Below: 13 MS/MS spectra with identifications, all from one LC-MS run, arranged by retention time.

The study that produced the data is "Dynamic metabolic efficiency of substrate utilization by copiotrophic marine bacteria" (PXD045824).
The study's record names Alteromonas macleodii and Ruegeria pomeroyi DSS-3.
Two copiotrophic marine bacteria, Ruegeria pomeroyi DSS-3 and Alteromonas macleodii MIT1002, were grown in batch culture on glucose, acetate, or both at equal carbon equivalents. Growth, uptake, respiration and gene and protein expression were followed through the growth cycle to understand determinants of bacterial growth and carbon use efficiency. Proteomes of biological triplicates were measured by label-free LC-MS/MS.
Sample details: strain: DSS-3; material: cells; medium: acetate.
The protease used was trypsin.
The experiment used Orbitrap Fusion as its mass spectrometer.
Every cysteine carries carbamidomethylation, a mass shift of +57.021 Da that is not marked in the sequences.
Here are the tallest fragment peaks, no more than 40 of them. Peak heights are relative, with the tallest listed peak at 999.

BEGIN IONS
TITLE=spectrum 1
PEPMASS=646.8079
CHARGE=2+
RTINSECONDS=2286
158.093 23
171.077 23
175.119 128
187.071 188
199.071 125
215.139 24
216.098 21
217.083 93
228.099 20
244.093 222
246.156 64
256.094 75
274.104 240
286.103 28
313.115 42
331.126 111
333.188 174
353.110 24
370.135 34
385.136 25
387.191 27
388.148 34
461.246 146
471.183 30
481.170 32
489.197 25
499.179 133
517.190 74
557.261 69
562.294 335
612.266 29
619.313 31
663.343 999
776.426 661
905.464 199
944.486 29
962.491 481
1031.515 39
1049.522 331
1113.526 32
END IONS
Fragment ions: y1 175.119 | y2 246.156 | y3 333.188 | y4 461.246 | y5 562.294 | y6 663.343 | y7 776.426 | y8 905.464 | y9 962.491 | y10 1049.522 | b3 244.093 | b4 331.126 | b5 388.148 | b6 517.190 | y1-NH3 158.093 | y9-H2O 944.486 | y10-H2O 1031.515 | b4-H2O 313.115 | b5-H2O 370.135 | b6-H2O 499.179 | b7-H2O 612.266 | a3 216.098 | a6 489.197 | int. GE 187.071 | int. ES-H2O 199.071 | int. IT 215.139 | int. ES 217.083 | int. GES-H2O 256.094 | int. GES 274.104 | int. SGEI 387.191
First choice: GGESGEITTQSAR (confidence 0.99)
Error: +0.6 ppm
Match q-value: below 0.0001

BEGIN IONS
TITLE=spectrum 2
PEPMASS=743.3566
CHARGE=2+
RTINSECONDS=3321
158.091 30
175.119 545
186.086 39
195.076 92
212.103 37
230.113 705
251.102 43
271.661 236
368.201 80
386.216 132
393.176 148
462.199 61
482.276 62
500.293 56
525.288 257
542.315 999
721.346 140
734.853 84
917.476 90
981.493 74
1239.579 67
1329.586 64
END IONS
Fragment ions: y1 175.119 | y4 542.315 | b2 230.113 | b3 393.176 | y1-NH3 158.091 | y4-NH3 525.288 | y10-NH3 1239.579 | b2-H2O 212.103 | b4-H2O 462.199 | precursor-NH3++ 734.853 | int. YS 251.102
First choice: TQYSFTTDPNRR (confidence 0.90)
Error: -1.5 ppm
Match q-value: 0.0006

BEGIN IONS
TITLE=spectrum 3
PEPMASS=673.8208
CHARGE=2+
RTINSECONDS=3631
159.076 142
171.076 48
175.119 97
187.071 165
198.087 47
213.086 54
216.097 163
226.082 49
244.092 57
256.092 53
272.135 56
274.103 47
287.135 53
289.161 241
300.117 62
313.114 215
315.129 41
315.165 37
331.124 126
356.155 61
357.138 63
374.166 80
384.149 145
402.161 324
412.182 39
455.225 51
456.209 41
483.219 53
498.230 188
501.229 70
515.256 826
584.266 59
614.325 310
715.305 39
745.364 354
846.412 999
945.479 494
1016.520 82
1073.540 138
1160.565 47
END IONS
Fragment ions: y1 175.119 | y2 289.161 | y4 515.256 | y5 614.325 | y6 745.364 | y7 846.412 | y8 945.479 | y9 1016.520 | y10 1073.540 | y11 1160.565 | b2 187.071 | b3 274.103 | b4 331.124 | b5 402.161 | b6 501.229 | y2-NH3 272.135 | y4-NH3 498.230 | b3-H2O 256.092 | b4-H2O 313.114 | b5-H2O 384.149 | b6-H2O 483.219 | b7-H2O 584.266 | b8-H2O 715.305 | a2 159.076 | a5 374.166 | int. ASG-H2O 198.087 | int. ASG 216.097 | int. EN-H2O 226.082 | int. EN 244.092 | int. ASGA 287.135 | int. SGAV 315.165
First choice: DASGAVTMVPENR (confidence 0.99)
Error: -1.9 ppm
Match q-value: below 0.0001

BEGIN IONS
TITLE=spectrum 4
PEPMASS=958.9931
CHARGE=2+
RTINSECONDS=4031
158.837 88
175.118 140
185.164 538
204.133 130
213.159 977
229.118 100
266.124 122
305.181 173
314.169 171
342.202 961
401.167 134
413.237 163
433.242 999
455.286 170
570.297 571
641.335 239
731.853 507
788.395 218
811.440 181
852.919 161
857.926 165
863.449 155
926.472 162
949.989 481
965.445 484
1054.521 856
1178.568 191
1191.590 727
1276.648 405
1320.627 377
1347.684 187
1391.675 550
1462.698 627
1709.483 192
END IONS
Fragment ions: y2 204.133 | y3 305.181 | y5 433.242 | y6 570.297 | y7 641.335 | y9 811.440 | y10 926.472 | y12 1054.521 | y13 1191.590 | y14 1320.627 | y15 1391.675 | y16 1462.698 | y16++ 731.853 | y17++ 788.395 | y18++ 852.919 | b2 213.159 | b3 342.202 | b4 455.286 | b8 863.449 | b13 1276.648 | b14 1347.684 | a2 185.164 | precursor-H2O++ 949.989 | int. VE 229.118 | int. HGA 266.124 | int. EIA 314.169 | int. VEIA 413.237
First choice: LVEIAAEHGADAVAHGATGK (confidence 0.99)
Error: -1.8 ppm
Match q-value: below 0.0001

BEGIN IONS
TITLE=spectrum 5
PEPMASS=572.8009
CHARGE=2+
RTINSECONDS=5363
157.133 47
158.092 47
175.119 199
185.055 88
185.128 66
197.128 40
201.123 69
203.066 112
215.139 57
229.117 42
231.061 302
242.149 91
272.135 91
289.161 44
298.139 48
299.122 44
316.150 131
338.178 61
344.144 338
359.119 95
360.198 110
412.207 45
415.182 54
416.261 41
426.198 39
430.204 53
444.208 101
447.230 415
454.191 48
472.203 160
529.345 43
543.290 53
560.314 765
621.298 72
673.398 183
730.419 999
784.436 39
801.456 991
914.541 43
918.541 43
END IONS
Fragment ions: y1 175.119 | y2 289.161 | y3 360.198 | y4 447.230 | y5 560.314 | y6 673.398 | y7 730.419 | y8 801.456 | y9 914.541 | b2 231.061 | b3 344.144 | b4 415.182 | b5 472.203 | y1-NH3 158.092 | y2-NH3 272.135 | y4-NH3 430.204 | y5-NH3 543.290 | y8-NH3 784.436 | b5-H2O 454.191 | a2 203.066 | a3 316.150 | a5 444.208 | int. IA-CO 157.133 | int. IA 185.128 | int. LS 201.123 | int. DI 229.117 | int. IAG 242.149
First choice: DDIAGILSANR (confidence 0.99)
Error: -1.0 ppm
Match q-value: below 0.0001

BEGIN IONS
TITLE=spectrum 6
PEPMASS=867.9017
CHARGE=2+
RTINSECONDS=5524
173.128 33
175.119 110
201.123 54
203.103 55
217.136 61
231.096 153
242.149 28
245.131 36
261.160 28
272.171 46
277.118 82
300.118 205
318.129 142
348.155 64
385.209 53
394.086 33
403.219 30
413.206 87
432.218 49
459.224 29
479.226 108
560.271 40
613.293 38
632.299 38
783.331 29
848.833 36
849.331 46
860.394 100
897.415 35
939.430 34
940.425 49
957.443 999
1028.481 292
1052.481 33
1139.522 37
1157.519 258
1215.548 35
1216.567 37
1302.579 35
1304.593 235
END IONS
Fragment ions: y1 175.119 | y3 432.218 | y5 632.299 | y7 860.394 | y8 957.443 | y8++ 479.226 | y9 1028.481 | y10 1157.519 | y11 1304.593 | b2 231.096 | b3 318.129 | y8-H2O 939.430 | y8-NH3 940.425 | y10-H2O 1139.522 | b3-H2O 300.118 | b4-H2O 413.206 | b5-H2O 560.271 | a2 203.103 | int. SL-CO 173.128 | int. SL 201.123 | int. LF 261.160 | int. FE 277.118 | int. FEA 348.155
First choice: TESLFEAPPMAEQER (confidence 0.99)
Error: -2.4 ppm
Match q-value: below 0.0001

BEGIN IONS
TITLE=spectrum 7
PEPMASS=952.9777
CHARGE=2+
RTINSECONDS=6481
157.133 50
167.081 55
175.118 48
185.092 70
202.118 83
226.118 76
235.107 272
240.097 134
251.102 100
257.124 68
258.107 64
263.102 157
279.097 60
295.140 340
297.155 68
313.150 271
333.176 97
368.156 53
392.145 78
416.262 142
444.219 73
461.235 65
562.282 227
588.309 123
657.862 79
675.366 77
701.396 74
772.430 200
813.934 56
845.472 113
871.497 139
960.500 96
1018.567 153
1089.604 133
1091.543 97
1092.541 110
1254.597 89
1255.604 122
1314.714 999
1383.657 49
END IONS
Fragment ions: y1 175.118 | y3 416.262 | y5 588.309 | y6 701.396 | y7 772.430 | y8 871.497 | y9 1018.567 | y10 1089.604 | y12 1314.714 | y12++ 657.862 | y15++ 813.934 | b2 279.097 | a2 251.102 | int. PS-H2O 167.081 | int. PS 185.092 | int. QP 226.118 | int. PSQ-H2O 295.140 | int. PQA 297.155 | int. PSQ 313.150
First choice: DYPSQPQAFVALGDLQR (confidence 0.99)
Error: -1.0 ppm
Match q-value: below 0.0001
Likely also present: DFEQQYMDGLITQGEK, 2+, precursor 951.43. Ions: b2 263.102 | y3 333.176 | b3 392.145 | y4 461.235 | y5 562.282 | y6 675.366 | y8 845.472 | y9 960.500 | y10 1091.543 | y11 1254.597

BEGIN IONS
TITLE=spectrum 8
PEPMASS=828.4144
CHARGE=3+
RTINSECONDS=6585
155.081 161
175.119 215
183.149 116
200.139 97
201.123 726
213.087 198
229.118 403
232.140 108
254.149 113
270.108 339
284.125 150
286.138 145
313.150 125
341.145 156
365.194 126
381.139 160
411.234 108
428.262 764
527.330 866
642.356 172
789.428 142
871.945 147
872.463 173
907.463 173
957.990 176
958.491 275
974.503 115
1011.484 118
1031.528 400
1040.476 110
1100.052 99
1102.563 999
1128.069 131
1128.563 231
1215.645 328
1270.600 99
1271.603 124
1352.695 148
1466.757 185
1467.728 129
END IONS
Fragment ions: y1 175.119 | y2 232.140 | y4 428.262 | y5 527.330 | y6 642.356 | y7 789.428 | y9 974.503 | y10 1031.528 | y11 1102.563 | y12 1215.645 | y13 1352.695 | y14 1466.757 | y16++ 871.945 | y17++ 907.463 | y18++ 957.990 | y22++ 1128.069 | b2 229.118 | b3 286.138 | y4-NH3 411.234 | a2 201.123 | int. GP 155.081 | int. PD 213.087 | int. PVG 254.149 | int. GPD 270.108 | int. EGP 284.125 | int. GPDA 341.145 | int. LNH 365.194 | y18++ isotope 958.491 | y22++ isotope 1128.563
First choice: VEGPDATAYLNHIAGGQFDVPVGR (confidence 0.99)
Error: -1.1 ppm
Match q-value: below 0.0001

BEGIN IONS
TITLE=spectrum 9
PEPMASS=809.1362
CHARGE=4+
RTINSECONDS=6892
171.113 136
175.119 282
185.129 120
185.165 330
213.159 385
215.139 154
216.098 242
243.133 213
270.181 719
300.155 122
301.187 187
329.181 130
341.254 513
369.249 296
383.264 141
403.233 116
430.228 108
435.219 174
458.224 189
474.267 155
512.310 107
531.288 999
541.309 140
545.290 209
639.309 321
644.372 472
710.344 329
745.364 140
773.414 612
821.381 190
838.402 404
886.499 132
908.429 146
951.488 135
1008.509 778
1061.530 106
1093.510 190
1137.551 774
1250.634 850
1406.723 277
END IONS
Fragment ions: y1 175.119 | y3 403.233 | y4 474.267 | y5 531.288 | y6 644.372 | y7 773.414 | y8 886.499 | b3 216.098 | b4 329.181 | b5 458.224 | a4 301.187 | a5 430.228 | int. GLE 300.155
First choice: SAGLEPSDLDYINAHGTSTMADTIELGAVER (confidence 0.90)
Error: -1.1 ppm
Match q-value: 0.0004
Likely also present: VLGVLEGIQAGFSSGGK, 2+, precursor 809.94. Ions: b2 213.159 | b3 270.181 | b4 369.249 | y5 435.219 | y7 639.309 | y8 710.344 | y9 838.402 | y10 951.488 | y11 1008.509 | y12 1137.551 | y13 1250.634 | y15 1406.723

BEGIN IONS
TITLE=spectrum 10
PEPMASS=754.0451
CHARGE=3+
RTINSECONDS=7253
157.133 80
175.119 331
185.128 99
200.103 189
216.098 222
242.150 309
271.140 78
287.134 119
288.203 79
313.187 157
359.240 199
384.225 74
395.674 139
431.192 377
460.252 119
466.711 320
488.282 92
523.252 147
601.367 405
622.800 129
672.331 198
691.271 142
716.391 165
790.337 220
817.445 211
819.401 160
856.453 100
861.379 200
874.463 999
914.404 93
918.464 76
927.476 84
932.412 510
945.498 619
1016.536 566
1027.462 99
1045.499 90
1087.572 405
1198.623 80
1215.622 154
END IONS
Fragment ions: y1 175.119 | y2 288.203 | y3 359.240 | y4 488.282 | y5 601.367 | y6 716.391 | y7 817.445 | y8 874.463 | y9 945.498 | y10 1016.536 | y11 1087.572 | y12 1215.622 | b2 216.098 | b3 287.134 | b7 691.271 | b8 790.337 | b9 861.379 | b10 932.412 | b11 1045.499 | y8-H2O 856.453 | b10-H2O 914.404 | int. AL-CO 157.133 | int. AL 185.128 | int. QA 200.103 | int. LQ 242.150 | int. QAA 271.140 | int. ALQ 313.187 | int. AALQ 384.225
First choice: SQAM(ox)GEAVAALQAAAGTDLEALR (confidence 0.99)
Error: -1.3 ppm
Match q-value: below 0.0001

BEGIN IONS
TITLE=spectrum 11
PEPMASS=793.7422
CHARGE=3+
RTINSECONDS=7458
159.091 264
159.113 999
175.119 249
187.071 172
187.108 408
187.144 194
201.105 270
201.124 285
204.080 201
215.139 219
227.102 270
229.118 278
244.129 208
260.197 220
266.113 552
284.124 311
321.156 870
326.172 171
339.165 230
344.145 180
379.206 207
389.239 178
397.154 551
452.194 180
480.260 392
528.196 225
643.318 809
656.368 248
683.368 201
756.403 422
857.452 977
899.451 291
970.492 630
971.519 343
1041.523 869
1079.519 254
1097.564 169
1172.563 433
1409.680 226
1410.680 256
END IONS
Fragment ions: y1 175.119 | y3 379.206 | y4 480.260 | y5 643.318 | y6 756.403 | y7 857.452 | b2 187.108 | b3 244.129 | b14 1409.680 | a2 159.113 | int. GSPP 339.165 | b14 isotope 1410.680
First choice: SVGSPPHLVSFGDEITLYTFGR (confidence 0.90)
Error: +5.9 ppm
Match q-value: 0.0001
Likely also present: EGPMMAATDFFEIK, 2+, precursor 793.86. Ions: b2 187.071 | y2 260.197 | b3 284.124 | y3 389.239 | y7 899.451 | y8 970.492 | y9 1041.523 | y10 1172.563

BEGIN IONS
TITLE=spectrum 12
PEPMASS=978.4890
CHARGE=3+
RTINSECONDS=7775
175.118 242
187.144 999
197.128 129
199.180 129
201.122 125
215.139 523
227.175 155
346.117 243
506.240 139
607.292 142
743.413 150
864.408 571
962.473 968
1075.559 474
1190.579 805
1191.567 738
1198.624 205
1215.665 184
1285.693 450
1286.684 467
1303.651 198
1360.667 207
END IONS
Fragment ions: y1 175.118 | y4 506.240 | y5 607.292 | y9 962.473 | y10 1075.559 | y11 1190.579 | y12 1303.651 | b2 215.139 | b7 743.413 | b12 1285.693 | b2-H2O 197.128 | a2 187.144 | int. IS 201.122 | int. CGQ 346.117
First choice: TISLDGRPFNIACGQIDIGNALTEMAR (confidence 0.90)
Error: -2.8 ppm
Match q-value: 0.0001

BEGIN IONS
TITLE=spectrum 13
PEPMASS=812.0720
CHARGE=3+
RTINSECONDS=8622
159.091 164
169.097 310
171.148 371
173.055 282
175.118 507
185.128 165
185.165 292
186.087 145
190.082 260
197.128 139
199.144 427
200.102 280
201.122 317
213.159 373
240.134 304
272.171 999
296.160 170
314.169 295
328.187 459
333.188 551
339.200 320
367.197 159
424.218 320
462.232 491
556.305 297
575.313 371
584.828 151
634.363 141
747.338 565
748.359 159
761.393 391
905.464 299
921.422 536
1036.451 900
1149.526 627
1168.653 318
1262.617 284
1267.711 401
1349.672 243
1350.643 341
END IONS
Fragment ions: y1 175.118 | y3 333.188 | y4 462.232 | y5 575.313 | y6 761.393 | y7 921.422 | y8 1036.451 | y9 1149.526 | y10 1262.617 | b2 199.144 | b3 328.187 | a2 171.148 | int. PA 169.097 | int. GQ 186.087 | int. SL 201.122 | int. PAA 240.134 | int. PAAV 339.200 | imm(W) 159.091
First choice: VVESFGQPAAVSLIDCWLETGR (confidence 0.99)
Error: -2.3 ppm
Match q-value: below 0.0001